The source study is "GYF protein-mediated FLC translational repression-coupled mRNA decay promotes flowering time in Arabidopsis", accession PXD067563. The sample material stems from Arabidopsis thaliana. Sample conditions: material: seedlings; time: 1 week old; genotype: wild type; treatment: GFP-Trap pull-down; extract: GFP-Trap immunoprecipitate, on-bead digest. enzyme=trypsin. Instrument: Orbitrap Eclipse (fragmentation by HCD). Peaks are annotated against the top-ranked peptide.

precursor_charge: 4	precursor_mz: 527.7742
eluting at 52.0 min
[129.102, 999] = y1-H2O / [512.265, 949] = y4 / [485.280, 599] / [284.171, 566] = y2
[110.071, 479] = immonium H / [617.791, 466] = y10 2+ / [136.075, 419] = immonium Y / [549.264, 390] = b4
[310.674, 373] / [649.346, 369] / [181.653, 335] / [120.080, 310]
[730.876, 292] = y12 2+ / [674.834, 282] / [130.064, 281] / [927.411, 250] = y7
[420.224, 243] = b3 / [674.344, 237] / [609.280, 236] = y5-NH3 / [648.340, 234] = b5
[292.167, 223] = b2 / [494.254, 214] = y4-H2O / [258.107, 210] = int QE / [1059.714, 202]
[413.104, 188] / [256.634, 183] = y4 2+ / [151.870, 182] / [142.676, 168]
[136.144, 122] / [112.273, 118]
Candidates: {"YKQEVLLGHLDWNPMHK": "99%"}
Modified residues: none | Chemical formula: C97H146N26O25S | Mass error: +0.2 ppm | Explained intensity: 63% | Bond coverage: 8 of 16 | Observed mass: 2107.068 Da | Order not fixed by the main ion series: Y1-K2, G8-L10, D11-N13, P14-M15, H16-K17